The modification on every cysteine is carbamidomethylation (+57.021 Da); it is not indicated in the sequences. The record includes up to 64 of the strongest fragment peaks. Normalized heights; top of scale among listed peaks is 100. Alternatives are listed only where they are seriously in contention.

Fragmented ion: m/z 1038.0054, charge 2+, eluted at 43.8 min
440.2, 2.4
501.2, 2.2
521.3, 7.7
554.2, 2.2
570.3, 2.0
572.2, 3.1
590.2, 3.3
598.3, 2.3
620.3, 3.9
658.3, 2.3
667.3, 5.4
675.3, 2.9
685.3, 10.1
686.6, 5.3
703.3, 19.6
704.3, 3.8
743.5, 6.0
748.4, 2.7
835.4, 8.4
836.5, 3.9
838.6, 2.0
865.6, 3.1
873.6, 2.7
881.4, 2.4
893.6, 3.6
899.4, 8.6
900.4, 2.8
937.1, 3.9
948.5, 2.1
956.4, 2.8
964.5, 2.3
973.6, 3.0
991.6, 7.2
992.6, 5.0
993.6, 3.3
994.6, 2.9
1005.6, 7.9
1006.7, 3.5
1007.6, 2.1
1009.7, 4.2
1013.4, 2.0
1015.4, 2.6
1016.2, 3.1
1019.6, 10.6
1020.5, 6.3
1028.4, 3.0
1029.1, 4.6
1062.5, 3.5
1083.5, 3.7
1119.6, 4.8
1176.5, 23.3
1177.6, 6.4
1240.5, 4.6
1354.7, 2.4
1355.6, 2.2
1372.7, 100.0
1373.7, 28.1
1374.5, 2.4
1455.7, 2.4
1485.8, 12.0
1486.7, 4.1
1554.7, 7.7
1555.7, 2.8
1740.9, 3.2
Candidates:
1. DSSGGWLPVGGGGLSQVSVCR 99%
Molecular formula: C87H139N27O30S; Calculated monoisotopic mass: 2073.9902 Da; Error: +2.9 ppm; Measured neutral mass: 2073.996 Da; Termini: one end was not made by the enzyme
Peaks accounted for:
440.2, 2.4 unknown
501.2, 2.2 unknown
521.3, 7.7 y4
554.2, 2.2 unknown
570.3, 2.0 unknown
572.2, 3.1 b6-H2O
590.2, 3.3 b6
598.3, 2.3 unknown
620.3, 3.9 y5
658.3, 2.3 unknown
667.3, 5.4 unknown
675.3, 2.9 a7
685.3, 10.1 b7-H2O
686.6, 5.3 unknown
703.3, 19.6 b7
704.3, 3.8 b7 isotope
743.5, 6.0 y15++
748.4, 2.7 y6
835.4, 8.4 y7
836.5, 3.9 unknown
838.6, 2.0 unknown
865.6, 3.1 unknown
873.6, 2.7 unknown
881.4, 2.4 b9-H2O
893.6, 3.6 unknown
899.4, 8.6 b9
900.4, 2.8 b9 isotope
937.1, 3.9 y19++
948.5, 2.1 y8
956.4, 2.8 b10
964.5, 2.3 unknown
973.6, 3.0 unknown
991.6, 7.2 unknown
992.6, 5.0 unknown
993.6, 3.3 unknown
994.6, 2.9 unknown
1005.6, 7.9 y9
1006.7, 3.5 y9 isotope
1007.6, 2.1 unknown
1009.7, 4.2 unknown
1013.4, 2.0 b11
1015.4, 2.6 unknown
1016.2, 3.1 unknown
1019.6, 10.6 unknown
1020.5, 6.3 unknown
1028.4, 3.0 unknown
1029.1, 4.6 precursor-H2O++
1062.5, 3.5 y10
1083.5, 3.7 unknown
1119.6, 4.8 y11
1176.5, 23.3 y12
1177.6, 6.4 y12 isotope
1240.5, 4.6 b14
1354.7, 2.4 y14-H2O
1355.6, 2.2 unknown
1372.7, 100.0 y14
1373.7, 28.1 y14 isotope
1374.5, 2.4 unknown
1455.7, 2.4 b16
1485.8, 12.0 y15
1486.7, 4.1 y15 isotope
1554.7, 7.7 b17
1555.7, 2.8 b17 isotope
1740.9, 3.2 b19

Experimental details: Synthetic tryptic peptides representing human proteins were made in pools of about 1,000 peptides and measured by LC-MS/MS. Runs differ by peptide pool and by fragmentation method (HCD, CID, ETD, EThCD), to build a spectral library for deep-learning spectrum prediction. Recorded for this sample: run type: standard; material: synthetic tryptic peptide pool. These are CID spectra acquired on Orbitrap Fusion ETD. Fragment m/z values are accurate only to about 0.5. Material: synthetic peptides.